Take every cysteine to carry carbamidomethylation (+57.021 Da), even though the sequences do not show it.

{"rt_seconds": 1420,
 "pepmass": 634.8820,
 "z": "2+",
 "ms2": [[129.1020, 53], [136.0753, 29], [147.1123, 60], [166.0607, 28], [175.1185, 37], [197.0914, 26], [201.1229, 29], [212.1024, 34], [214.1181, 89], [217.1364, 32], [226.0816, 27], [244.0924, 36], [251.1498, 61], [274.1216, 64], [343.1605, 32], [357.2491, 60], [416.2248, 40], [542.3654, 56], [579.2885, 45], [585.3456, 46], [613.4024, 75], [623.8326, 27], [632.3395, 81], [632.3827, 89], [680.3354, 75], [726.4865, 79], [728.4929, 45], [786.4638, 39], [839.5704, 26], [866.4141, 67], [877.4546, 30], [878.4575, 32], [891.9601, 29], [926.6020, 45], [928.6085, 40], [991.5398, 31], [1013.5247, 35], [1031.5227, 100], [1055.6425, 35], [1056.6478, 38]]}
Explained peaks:
y(1)	147.1123
y(3)	357.2491
y(5)	542.3654
y(6)	613.4024
y(7)	726.4865
y(8)	839.5704
y(9)	926.6020
y(10)	1055.6425
y(11)++	585.3456
b(2)	214.1181
b(3)	343.1605
y(1)-H2O	129.1020
b(2)-NH3	197.0914
y(10) isotope	1056.6478
Top candidate: VNESLLAGKPIK
Conf.: 0.99
Modifications: none
Molecular formula: C57H101N15O17
Theoretical neutral mass: 1267.7500 Da
Matched intensity: 38%
Bond coverage: 9 of 11
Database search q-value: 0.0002
Protein's organism: Escherichia coli

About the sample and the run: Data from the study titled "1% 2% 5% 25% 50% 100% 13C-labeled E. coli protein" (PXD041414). Biological source: Escherichia coli. E. coli grown in M9 with 12C/13C glucose mixes; TCA-acetone protein extraction, FASP trypsin digestion; UltiMate 3000 nanoLC with Orbitrap Fusion Tribrid, data-dependent acquisition. The proteins were cleaved with trypsin. Spectra were recorded on Orbitrap Fusion using HCD fragmentation.